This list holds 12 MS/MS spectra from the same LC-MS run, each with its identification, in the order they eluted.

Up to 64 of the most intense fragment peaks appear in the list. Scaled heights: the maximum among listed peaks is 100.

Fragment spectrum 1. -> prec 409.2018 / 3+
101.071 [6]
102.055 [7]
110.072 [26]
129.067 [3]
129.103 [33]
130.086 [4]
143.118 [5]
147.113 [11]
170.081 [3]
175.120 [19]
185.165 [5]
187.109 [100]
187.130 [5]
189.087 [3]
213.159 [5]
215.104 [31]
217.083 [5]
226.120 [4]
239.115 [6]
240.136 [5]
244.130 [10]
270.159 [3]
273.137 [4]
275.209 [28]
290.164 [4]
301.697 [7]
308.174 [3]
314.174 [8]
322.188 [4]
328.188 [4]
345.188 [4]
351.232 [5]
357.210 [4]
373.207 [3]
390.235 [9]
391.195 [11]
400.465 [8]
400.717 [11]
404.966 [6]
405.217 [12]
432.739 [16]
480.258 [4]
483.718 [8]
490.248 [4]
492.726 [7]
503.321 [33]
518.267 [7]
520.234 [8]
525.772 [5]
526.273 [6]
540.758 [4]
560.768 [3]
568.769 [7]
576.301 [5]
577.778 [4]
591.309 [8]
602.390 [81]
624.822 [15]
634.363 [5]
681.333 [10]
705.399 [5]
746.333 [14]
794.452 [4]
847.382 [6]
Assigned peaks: a2 101.071, imm(E) 102.055, imm(H) 110.072, b2 129.067, y1 175.120, y3 391.195, b5 480.258, y8-H2O^2 483.718, y8^2 492.726, y4 520.234, y9-NH3^2 540.758, y10-H2O^2 568.769, y10^2 577.778, y6 746.333, y7 847.382
Best hit: AGIHTPEESER (very high, 99%)
Mass error: +8.2 ppm
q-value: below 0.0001
Observed mass: 1224.584 Da
Order taken from the database: P6-E7, S9-E10

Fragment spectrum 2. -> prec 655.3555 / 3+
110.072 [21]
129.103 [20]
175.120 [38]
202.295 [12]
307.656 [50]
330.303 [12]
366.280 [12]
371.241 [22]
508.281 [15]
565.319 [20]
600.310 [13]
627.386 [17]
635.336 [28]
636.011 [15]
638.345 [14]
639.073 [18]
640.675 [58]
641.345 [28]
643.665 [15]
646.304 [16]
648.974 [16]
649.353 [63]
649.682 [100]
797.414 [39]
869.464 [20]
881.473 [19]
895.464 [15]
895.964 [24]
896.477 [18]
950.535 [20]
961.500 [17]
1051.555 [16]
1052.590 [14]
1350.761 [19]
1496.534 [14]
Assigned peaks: imm(H) 110.072, y1 175.120, b5^2 307.656, y3 371.241, y5 565.319, b11^2 600.310, precursor-H2O^3 649.353, precursor-NH3^3 649.682, b15^2 797.414, b17^2 895.464, b17^2+i 895.964, y9 950.535, y10 1051.555, y13 1350.761
Best hit: ARDRDTVVTGQSLGHPVR (high, 90%)
Mass error: +5.0 ppm
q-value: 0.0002
Observed mass: 1963.045 Da
Order taken from the database: A1-D5, T6-V8, G10-Q11, S12-L13, G14-H15, P16-V17

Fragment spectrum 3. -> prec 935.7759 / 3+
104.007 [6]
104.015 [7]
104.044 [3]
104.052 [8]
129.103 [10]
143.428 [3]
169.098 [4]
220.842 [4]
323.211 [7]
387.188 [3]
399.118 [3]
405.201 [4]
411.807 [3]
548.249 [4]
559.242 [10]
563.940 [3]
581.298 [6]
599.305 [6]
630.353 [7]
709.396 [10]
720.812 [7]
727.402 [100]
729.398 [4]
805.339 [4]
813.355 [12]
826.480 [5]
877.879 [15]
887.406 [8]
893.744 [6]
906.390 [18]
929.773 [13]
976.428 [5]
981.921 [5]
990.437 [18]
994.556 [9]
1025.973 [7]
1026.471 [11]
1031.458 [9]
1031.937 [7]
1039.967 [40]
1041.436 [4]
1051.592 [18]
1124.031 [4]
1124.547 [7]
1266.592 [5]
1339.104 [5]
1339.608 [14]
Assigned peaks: imm(M) 104.052, y1-H2O 129.103, b2-NH3 169.098, int PPK 323.211, y3-H2O 387.188, y3 405.201, b5 559.242, int PPKEE 581.298, y5 630.353, y6-H2O 709.396, b13^2 720.812, y6 727.402, b15^2 813.355, y7 826.480, b16^2 877.879, b17^2 906.390, precursor-H2O^3 929.773, b19-NH3^2 981.921, b19^2 990.437, y9 994.556, b20-NH3^2 1031.458, b20^2 1039.967, y10 1051.592, y21^2 1124.031, y25^2 1339.104, y25^2+i 1339.608
Best hit: KGEEDYRSEGGMTGQEGPAVPPKEEK (high, 90%)
Mass error: +4.8 ppm
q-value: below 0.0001
Observed mass: 2804.306 Da
Order taken from the database: G2-D5, Y6-T13, G14-Q15, P18-A19, P22-K23, E24-K26

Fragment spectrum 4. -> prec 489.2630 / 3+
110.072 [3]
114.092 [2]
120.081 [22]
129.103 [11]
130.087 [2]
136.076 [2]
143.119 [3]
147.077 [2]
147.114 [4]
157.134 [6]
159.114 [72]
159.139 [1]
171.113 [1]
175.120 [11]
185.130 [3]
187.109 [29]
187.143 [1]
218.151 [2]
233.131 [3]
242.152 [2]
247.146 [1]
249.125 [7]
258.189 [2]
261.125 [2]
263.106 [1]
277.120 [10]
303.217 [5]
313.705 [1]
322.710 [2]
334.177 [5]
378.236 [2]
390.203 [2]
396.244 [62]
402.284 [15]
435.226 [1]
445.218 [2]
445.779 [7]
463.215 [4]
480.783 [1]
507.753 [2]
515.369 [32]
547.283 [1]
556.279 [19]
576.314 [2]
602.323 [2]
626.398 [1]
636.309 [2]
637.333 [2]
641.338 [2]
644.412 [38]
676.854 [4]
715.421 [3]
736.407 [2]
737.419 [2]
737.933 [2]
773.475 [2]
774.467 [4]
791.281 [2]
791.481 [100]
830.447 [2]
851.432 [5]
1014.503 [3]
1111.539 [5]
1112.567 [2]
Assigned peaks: y1-H2O 129.103, y1-NH3 130.087, imm(Y) 136.076, y1 147.114, a2 157.134, b2 185.130, y2 218.151, b3 242.152, y9^2 507.753, y10^2 556.279, y6 636.309, y12^2 641.338, y13^2 676.854, y8 851.432, y9 1014.503, y10 1111.539
Best hit: LAGLPYSKEASMAK (high, 90%)
Mass error: +1.7 ppm
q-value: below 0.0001
Observed mass: 1464.767 Da
Order taken from the database: S7-K8, E9-M12
Probably co-isolated: SVFEIVKR [z=2] - y1 175.120, b2 187.109, y2 303.217, b3 334.177, y3 402.284, y4 515.369, y5 644.412, y6 791.481

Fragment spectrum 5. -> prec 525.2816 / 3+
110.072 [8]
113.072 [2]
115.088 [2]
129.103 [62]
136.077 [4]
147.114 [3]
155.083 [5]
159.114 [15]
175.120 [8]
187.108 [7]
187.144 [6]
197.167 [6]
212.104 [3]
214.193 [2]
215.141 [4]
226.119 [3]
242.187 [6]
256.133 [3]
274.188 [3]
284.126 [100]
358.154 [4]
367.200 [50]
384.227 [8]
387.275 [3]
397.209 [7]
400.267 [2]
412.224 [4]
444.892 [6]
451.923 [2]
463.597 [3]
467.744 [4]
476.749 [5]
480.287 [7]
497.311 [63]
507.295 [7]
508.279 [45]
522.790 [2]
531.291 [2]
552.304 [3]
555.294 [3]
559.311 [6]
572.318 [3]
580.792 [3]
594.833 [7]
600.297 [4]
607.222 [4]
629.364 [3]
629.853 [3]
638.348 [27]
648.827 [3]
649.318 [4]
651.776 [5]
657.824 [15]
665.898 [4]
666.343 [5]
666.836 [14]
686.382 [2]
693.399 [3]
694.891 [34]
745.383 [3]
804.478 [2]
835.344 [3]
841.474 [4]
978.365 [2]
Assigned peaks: imm(H) 110.072, imm(Y) 136.077, y1 175.120, b3 358.154, y3 400.267, y13^3 451.923, y11^2 552.304, y9 841.474
Best hit: GYHLYVGGNGGVKPR (high, 90%)
Mass error: +4.4 ppm
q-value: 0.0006
Observed mass: 1572.823 Da
Order taken from the database: G1-Y2, Y5-V6, G7-V12, K13-P14

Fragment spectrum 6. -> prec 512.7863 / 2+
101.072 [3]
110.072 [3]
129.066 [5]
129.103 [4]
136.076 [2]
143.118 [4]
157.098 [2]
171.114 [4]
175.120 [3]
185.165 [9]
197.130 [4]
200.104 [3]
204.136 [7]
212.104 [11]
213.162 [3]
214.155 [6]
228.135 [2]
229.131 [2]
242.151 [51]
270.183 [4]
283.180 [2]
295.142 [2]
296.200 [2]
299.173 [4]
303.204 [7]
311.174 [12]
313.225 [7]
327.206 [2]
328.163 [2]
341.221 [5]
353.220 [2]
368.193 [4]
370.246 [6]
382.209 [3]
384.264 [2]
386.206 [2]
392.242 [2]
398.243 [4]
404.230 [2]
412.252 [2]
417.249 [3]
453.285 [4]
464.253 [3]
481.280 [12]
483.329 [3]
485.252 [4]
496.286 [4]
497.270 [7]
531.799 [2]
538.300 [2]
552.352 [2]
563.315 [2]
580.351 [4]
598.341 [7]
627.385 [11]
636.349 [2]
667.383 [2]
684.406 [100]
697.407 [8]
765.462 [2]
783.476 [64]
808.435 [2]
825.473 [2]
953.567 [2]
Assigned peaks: a2 101.072, b2 129.066, imm(Y) 136.076, y1 175.120, b3 200.104, b4 328.163, y3 485.252, y4 598.341, y5 697.407, y6-NH3 808.435, y6 825.473
Best hit: AGAQVLFYR (high, 90%)
Mass error: +7.7 ppm
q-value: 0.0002
Observed mass: 1023.558 Da
Order taken from the database: A1-G2, F7-Y8
Probably co-isolated: AGIVGLPNVGK [z=2] - y2 204.136, b3 242.151, y3 303.204, b4 341.221, b5 398.243, y4 417.249, y6 627.385, y7 684.406, y8 783.476

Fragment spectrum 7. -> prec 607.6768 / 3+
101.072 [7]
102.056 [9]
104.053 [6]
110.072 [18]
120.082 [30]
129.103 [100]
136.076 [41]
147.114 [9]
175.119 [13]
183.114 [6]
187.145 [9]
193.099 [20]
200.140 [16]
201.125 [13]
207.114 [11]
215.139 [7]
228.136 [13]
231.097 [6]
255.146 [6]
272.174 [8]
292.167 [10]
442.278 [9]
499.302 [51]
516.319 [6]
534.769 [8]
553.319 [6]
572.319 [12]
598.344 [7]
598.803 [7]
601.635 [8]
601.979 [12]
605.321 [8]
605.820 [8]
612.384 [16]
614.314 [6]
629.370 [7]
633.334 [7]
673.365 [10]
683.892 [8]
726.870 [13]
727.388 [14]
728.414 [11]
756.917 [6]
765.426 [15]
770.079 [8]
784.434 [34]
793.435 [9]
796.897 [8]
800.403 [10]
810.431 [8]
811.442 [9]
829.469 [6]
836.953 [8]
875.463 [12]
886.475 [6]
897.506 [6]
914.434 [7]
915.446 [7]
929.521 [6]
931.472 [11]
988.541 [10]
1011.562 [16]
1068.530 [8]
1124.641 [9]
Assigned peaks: imm(Y) 136.076, y1 175.119, int IGG 228.136, y2-NH3 255.146, y2 272.174, b2 292.167, y4 442.278, y5 499.302, y15^3 553.319, b10^2 605.321, b10^2+i 605.820, y6 612.384, y13^2 683.892, y14-NH3^2 756.917, y14^2 765.426, y8 784.434, b6-NH3 793.435, y15^2 829.469, y9 897.506, y10 1011.562, y11 1124.641
Best hit: YKYNKLNLGDIGGIPR (very high, 99%)
Mass error: +7.7 ppm
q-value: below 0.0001
Observed mass: 1820.009 Da
Order taken from the database: N4-K5, G9-D10, G13-I14

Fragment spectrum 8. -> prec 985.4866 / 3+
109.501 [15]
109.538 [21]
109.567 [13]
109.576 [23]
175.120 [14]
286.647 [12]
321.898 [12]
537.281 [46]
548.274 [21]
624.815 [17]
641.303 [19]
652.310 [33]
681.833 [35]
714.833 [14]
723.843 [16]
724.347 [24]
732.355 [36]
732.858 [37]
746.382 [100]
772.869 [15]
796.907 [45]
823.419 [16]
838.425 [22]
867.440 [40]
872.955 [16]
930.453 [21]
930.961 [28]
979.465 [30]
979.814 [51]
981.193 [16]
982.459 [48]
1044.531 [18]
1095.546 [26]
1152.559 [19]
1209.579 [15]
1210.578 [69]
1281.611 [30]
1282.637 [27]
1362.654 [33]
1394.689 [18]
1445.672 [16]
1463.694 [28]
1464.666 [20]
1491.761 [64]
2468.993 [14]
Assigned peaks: y1 175.120, y4 537.281, y9^2 548.274, y11^2 641.303, y5 652.310, b12^2 681.833, b13-NH3^2 723.843, b13-NH3^2+i 724.347, b13^2 732.355, b13^2+i 732.858, y13^2 746.382, y14^2 796.907, y7 867.440, b16^2 872.955, b17^2 930.453, b17^2+i 930.961, precursor-H2O^3 979.465, precursor-NH3^3 979.814, y8 982.459, y9 1095.546, b22^2 1209.579, y10 1210.578, y11 1281.611, b12 1362.654, y12 1394.689, b13-H2O 1445.672, b13 1463.694, y13 1491.761
Best hit: MRELKEAGAFNDTPLADLDSKDYAQR (high, 90%)
Mass error: +4.7 ppm
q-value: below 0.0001
Observed mass: 2953.438 Da
Order taken from the database: M1-D12, S20-K21, Y23-Q25

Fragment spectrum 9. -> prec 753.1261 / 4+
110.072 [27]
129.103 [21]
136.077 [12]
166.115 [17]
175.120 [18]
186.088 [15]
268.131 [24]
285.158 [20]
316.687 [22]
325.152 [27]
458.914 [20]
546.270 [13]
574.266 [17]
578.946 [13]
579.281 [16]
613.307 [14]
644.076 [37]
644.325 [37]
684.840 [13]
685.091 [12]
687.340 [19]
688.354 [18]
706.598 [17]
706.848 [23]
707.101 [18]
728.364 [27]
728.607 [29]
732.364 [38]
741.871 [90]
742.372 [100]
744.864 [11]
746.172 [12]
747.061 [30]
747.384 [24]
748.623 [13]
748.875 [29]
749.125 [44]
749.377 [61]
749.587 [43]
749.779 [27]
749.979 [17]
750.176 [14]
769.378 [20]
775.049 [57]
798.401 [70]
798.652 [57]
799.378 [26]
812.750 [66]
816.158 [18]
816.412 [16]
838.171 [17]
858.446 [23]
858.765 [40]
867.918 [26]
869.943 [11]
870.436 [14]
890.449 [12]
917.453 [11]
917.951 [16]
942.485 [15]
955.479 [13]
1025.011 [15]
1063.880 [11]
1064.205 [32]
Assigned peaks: imm(H) 110.072, imm(Y) 136.077, y1 175.120, y5^2 316.687, y12^3 458.914, a5 546.270, b5 574.266, y25^4 684.840, y25^4+i 685.091, b6 687.340, y26^4 706.598, y26^4+i 706.848, y26^4+2i 707.101, b14^2 732.364, y6 747.384, precursor-H2O^4 748.623, precursor-NH3^4 748.875, precursor-NH3^4+i 749.125, precursor-NH3^4+2i 749.377, y22^3 775.049, y23^3 812.750
Best hit: VSSYHLQGSNGYGLGDAGRETLDRVMAR (high, 90%)
Mass error: +7.6 ppm
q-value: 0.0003
Observed mass: 3008.475 Da
Order taken from the database: V1-S2, Y4-H5, Q7-L14, G15-D16, A17-L22, R24-A27

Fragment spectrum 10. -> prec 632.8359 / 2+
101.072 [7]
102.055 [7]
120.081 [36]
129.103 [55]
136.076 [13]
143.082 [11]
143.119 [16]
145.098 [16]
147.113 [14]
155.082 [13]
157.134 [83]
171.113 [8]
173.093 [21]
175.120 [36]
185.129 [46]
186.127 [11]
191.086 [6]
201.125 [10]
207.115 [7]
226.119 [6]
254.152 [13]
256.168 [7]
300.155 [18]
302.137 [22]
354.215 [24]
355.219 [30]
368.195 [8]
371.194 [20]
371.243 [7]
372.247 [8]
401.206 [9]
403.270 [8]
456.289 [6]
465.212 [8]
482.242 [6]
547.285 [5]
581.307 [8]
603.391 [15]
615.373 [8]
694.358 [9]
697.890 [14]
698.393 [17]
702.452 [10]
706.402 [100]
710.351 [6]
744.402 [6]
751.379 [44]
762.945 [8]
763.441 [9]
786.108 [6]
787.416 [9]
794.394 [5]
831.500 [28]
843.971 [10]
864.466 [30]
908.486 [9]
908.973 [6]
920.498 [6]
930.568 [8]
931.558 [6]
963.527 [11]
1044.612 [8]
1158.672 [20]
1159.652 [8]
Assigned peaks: imm(E) 102.055, imm(F) 120.081, a2 145.098, b2-H2O 155.082, b2 173.093, y1 175.120, int AEV 300.155, b3 302.137, b4 401.206, y5 547.285, y6 694.358, y7 751.379, y8 864.466, y9 963.527
Best hit: TAEVLGFDVSAR (very high, 99%)
Mass error: +9.0 ppm
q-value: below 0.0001
Observed mass: 1263.657 Da
Order taken from the database: T1-A2, D8-A11
Probably co-isolated: ALADLPGVNNVEVSLAGKK [z=3] - y1 147.113, b2 185.129, b3 256.168, b4 371.194, y4 403.270, y6 603.391, y7 702.452, y8 831.500, y9 930.568, y10 1044.612

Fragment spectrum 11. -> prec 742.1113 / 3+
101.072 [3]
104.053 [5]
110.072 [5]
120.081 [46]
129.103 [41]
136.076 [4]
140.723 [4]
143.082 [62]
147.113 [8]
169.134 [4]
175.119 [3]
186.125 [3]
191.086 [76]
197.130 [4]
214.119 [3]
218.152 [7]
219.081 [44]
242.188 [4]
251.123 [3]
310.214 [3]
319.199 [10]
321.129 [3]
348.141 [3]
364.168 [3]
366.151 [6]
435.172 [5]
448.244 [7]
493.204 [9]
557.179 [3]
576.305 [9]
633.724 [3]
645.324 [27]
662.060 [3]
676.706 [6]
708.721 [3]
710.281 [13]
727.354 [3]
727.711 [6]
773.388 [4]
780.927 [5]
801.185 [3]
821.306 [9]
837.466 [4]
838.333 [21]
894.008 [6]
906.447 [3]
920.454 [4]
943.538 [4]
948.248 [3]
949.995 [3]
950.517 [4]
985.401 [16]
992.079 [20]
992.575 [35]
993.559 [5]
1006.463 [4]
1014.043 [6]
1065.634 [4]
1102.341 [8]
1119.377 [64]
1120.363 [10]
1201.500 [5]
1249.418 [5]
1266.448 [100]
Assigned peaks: imm(Q) 101.072, imm(F) 120.081, y1-H2O 129.103, y1 147.113, b2 242.188, y14^2 780.927, y15^2 837.466, y16^2 894.008, y8 906.447, y17^2 943.538, y18^2 992.079, y18^2+i 992.575
Best hit: IKPVLLGLSQRLPGTFVEEK (high, 90%)
Mass error: +5.8 ppm
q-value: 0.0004
Observed mass: 2223.312 Da
Order taken from the database: I1-K2, G7-L12, P13-E19

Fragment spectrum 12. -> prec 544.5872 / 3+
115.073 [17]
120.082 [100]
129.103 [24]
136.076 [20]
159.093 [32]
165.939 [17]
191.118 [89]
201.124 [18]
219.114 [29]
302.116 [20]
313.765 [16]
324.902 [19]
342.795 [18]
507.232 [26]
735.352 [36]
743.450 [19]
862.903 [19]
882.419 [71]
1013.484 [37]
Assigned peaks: imm(F) 120.082, y1-H2O 129.103, imm(W) 159.093, a2 191.118, b2 219.114, y8^2 507.232, y6 735.352, y7 882.419
Best hit: AFVDWMFDAMDRK (high, 90%)
Mass error: +7.7 ppm
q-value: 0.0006
Observed mass: 1630.740 Da
Order taken from the database: A1-F2, V3-W5, D8-K13

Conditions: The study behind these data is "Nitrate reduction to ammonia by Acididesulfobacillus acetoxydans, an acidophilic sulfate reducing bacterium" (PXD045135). The material is from Acididesulfobacillus acetoxydans. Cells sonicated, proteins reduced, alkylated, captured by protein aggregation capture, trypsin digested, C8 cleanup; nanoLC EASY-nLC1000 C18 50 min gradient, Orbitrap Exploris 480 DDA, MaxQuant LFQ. Recorded for this sample: strain: DSM 29876; material: cells; medium: anoxic basal medium with glycerol and yeast extract; time: mid-exponential phase; treatment: nitrate as electron acceptor (20 mM nitrate). Digestion: trypsin. How were the spectra acquired? On Orbitrap Exploris 480, using HCD.